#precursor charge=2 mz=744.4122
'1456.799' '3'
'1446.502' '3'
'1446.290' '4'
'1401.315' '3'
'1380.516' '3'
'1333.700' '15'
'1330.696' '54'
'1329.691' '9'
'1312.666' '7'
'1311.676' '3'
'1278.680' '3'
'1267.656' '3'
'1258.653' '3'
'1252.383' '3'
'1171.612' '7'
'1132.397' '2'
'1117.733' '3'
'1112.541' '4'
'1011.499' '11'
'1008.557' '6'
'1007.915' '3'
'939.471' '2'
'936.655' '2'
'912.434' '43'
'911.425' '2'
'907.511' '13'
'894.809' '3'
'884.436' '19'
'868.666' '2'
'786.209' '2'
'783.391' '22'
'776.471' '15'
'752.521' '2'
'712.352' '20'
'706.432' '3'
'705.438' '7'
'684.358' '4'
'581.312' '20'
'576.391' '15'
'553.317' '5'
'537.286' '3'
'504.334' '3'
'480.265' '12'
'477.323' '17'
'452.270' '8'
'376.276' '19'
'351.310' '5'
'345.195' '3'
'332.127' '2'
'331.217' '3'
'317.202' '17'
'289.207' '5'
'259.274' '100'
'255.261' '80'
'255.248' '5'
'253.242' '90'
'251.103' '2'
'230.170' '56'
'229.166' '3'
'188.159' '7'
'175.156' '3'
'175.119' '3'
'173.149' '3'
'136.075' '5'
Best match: (+229.16)-SYTMAEVTK(+229.16)
Posterior probability: 0.99
Chemical formula: C60[13C]8H112N12[15N]2O20S | Error: -0.6 ppm | Matched intensity: 43% | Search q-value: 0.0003 | Observed mass: 1486.810 Da
Fragment annotation:
- y(1), 376.276
- y(2), 477.323
- y(3), 576.391
- y(4), 705.438
- y(5), 776.471
- y(6), 907.511
- y(7), 1008.557
- y(8), 1171.612
- b(1), 317.202
- b(2), 480.265
- b(3), 581.312
- b(4), 712.352
- b(5), 783.391
- b(6), 912.434
- b(7), 1011.499
- b(8), 1112.541
- a(1), 289.207
- a(2), 452.270
- a(3), 553.317
- a(4), 684.358
- a(6), 884.436
- internal-MAE, 332.127
- imm. Y, 136.075
- cleaved tag, 230.170

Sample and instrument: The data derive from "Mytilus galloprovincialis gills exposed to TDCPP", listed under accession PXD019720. Organism: Mytilus galloprovincialis. Sample details: run type: fraction series; material: gills; mixed conditions: control, solvent control (acetone) and TDCPP 10 µg/L at 7 and 28 days; extract: high pH reversed-phase peptide fraction; fraction: fraction 4. Cleavage enzyme: trypsin. The peptides were measured on LTQ Orbitrap Elite.